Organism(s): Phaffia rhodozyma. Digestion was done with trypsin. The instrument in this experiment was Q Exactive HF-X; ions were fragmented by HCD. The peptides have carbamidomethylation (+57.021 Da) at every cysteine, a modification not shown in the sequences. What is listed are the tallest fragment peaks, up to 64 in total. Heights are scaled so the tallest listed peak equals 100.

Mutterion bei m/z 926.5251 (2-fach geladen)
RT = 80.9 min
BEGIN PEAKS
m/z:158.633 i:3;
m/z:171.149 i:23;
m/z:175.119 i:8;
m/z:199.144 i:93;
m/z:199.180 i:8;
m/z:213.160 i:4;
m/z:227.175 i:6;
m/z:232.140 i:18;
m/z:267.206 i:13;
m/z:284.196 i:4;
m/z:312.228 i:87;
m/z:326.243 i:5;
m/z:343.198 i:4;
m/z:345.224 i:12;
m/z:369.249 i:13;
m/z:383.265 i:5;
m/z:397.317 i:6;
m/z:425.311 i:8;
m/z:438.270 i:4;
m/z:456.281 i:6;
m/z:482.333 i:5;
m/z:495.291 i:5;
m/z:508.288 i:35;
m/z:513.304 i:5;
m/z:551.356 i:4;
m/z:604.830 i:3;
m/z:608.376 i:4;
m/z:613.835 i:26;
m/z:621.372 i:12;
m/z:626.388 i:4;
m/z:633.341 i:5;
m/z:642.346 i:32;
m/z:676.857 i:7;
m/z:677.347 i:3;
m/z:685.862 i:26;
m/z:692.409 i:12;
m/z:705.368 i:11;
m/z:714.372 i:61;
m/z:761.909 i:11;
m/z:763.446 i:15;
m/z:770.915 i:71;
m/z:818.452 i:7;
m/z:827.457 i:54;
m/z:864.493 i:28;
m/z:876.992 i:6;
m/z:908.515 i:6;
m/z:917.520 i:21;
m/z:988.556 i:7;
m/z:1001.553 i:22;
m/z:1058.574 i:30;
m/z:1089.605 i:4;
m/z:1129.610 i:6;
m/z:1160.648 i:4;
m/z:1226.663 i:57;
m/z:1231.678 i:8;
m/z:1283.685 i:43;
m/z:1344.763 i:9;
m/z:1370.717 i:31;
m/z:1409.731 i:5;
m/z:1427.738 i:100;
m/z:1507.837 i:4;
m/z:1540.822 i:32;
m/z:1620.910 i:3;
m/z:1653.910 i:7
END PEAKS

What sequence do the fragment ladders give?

For the precursor at m/z 926.5251 in charge state 2+, the neutral mass is 1851.036 Da.

From a start of water plus a proton (19.018), the y ions read from the C-terminal end:
y1 175.119: +156.101 = R
y2 232.140: +57.021 = G
y3 345.224: +113.084 = L/I
y4 508.288: +163.064 = Y
y5 621.372: +113.084 = L/I
y6 692.409: +71.037 = A
y7 763.446: +71.037 = A
y8 864.493: +101.047 = T
y9 1001.553: +137.060 = H
y10 1058.574: +57.021 = G
y11 1129.610: +71.036 = A
y12 1226.663: +97.053 = P
y13 1283.685: +57.022 = G
y14 1370.717: +87.032 = S
y15 1427.738: +57.021 = G
y16 1540.822: +113.084 = L/I
y17 1653.910: +113.088 = L/I
Beyond the last y ion, up to the whole peptide (MH+): 198.13 = a gap consistent with V + V

b ions, from the N-terminus, starting at a proton (1.007):
b2 199.144: +198.137 = a gap consistent with V + V
b3 312.228: +113.084 = L/I
b4 425.311: +113.083 = L/I
b5 482.333: +57.022 = G
b7 626.388: +144.055 = perhaps G + S (order unknown)
b 988.556: +362.168 = an unresolved gap
b 1089.605: +101.049 = T
b 1160.648: +71.043 = A
b 1231.678: +71.030 = A
b 1344.763: +113.085 = L/I
b 1507.837: +163.074 = Y
b 1620.910: +113.073 = L/I
Last b ion to MH+ minus water: 213.12 = perhaps G + R, or N + V (order unknown)

These singly charged ions give only part of the sequence: {198.137}LLGSGPAGHTAALYLGR. L is written for L/I.

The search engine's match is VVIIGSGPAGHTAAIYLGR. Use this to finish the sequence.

- VV: calculated 198.137, observed 198.137
Calculated mass 1851.037 Da; observed 1851.036 Da.

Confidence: 0.99
Labelled peaks:
m/z 171.149: a2
m/z 175.119: y1
m/z 199.144: b2
m/z 199.180: internal II-CO
m/z 213.160: internal VI
m/z 227.175: internal II
m/z 232.140: y2
m/z 284.196: internal IIG
m/z 312.228: b3
m/z 326.243: internal VII
m/z 345.224: y3
m/z 383.265: internal VIIG
m/z 397.317: a4
m/z 425.311: b4
m/z 482.333: b5
m/z 508.288: y4
m/z 551.356: b6-H2O
m/z 604.830: y12-H2O(2+)
m/z 608.376: b7-H2O
m/z 613.835: y12(2+)
m/z 621.372: y5
m/z 626.388: b7
m/z 633.341: y13-H2O(2+)
m/z 642.346: y13(2+)
m/z 676.857: y14-H2O(2+)
m/z 677.347: y14-NH3(2+)
m/z 685.862: y14(2+)
m/z 692.409: y6
m/z 705.368: y15-H2O(2+)
m/z 714.372: y15(2+)
m/z 761.909: y16-H2O(2+)
m/z 763.446: y7
m/z 770.915: y16(2+)
m/z 818.452: y17-H2O(2+)
m/z 827.457: y17(2+)
m/z 864.493: y8
m/z 876.992: y18(2+)
m/z 917.520: p-H2O(2+)
m/z 988.556: b11
m/z 1001.553: y9
m/z 1058.574: y10
m/z 1089.605: b12
m/z 1129.610: y11
m/z 1160.648: b13
m/z 1226.663: y12
m/z 1231.678: b14
m/z 1283.685: y13
m/z 1344.763: b15
m/z 1370.717: y14
m/z 1409.731: y15-H2O
m/z 1427.738: y15
m/z 1507.837: b16
m/z 1540.822: y16
m/z 1620.910: b17
m/z 1653.910: y17